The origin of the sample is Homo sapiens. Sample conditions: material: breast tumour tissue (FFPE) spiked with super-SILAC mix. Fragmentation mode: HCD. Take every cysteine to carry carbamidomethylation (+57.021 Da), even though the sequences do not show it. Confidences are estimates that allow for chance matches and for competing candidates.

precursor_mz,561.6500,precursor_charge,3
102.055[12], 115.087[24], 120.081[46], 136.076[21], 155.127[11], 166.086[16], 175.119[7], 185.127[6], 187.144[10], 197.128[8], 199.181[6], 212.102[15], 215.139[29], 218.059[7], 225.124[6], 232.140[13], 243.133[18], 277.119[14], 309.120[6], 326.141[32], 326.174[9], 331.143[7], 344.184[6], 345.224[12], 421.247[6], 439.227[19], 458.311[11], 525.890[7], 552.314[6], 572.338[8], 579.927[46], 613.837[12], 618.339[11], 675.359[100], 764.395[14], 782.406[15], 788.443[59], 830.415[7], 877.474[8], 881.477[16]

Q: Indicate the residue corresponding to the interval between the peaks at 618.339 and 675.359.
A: The spacing comes out at 57.020. That corresponds to glycine (G), residue mass 57.021.

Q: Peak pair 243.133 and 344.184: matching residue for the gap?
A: They sit 101.051 apart, and that matches threonine (T) (residue mass 101.048).

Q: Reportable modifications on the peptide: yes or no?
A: No, none to report.

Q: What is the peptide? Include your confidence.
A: ELTIPNNLIGCIIGR - confident

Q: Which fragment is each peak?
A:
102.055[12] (a1), 115.087[24] (none), 120.081[46] (none), 136.076[21] (none), 155.127[11] (none), 166.086[16] (none), 175.119[7] (y1), 185.127[6] (none), 187.144[10] (none), 197.128[8] (none), 199.181[6] (none), 212.102[15] (int(PN)), 215.139[29] (a2), 218.059[7] (int(GC)), 225.124[6] (b2-H2O), 232.140[13] (y2), 243.133[18] (b2), 277.119[14] (none), 309.120[6] (none), 326.141[32] (none), 326.174[9] (b3-H2O), 331.143[7] (int(IGC)), 344.184[6] (b3), 345.224[12] (y3), 421.247[6] (none), 439.227[19] (int(IPNN)), 458.311[11] (y4), 525.890[7] (none), 552.314[6] (int(PNNLI)), 572.338[8] (none), 579.927[46] (none), 613.837[12] (y11²⁺), 618.339[11] (y5), 675.359[100] (y6), 764.395[14] (b7-H2O), 782.406[15] (b7), 788.443[59] (y7), 830.415[7] (none), 877.474[8] (b8-H2O), 881.477[16] (none)